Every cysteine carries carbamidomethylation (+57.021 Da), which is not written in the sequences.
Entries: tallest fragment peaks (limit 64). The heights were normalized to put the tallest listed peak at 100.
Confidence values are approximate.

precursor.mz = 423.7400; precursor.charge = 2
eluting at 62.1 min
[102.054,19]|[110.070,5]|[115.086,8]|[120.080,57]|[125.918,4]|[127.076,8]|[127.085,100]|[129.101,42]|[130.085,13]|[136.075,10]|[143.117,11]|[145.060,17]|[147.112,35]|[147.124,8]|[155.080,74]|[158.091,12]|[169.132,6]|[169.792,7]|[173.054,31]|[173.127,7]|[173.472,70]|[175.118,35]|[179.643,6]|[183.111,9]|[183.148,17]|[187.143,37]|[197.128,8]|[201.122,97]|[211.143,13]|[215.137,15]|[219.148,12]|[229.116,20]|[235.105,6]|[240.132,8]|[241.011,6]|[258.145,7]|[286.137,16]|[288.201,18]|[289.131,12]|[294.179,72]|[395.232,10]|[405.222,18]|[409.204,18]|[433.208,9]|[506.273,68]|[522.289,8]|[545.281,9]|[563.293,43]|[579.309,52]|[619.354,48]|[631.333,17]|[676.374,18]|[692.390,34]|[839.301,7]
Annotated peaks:
- 147.11: y1 +K
- 294.18: y2 +F
- 409.20: y3 +D
- 522.29: y4 +I
- 579.31: y5 +G
- 692.39: y6 +L
- 155.08: b2 +GP
- 129.10: y1-H2O
- 130.09: y1-NH3
- 127.09: a2
- 286.14: internal GID
- 120.08: imm(F)
Possible sequences:
  GPLGIDFK (prob. 99%)
Theoretical neutral mass: 845.4647 Da
Mass error: +0.9 ppm
Share of listed intensity explained: 40%
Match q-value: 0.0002
Order taken from the database: G1-P2

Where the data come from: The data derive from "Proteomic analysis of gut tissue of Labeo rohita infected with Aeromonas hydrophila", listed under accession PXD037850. Species of origin: Labeo rohita. The digest was prepared with trypsin. Spectra were recorded on Orbitrap Fusion using HCD fragmentation.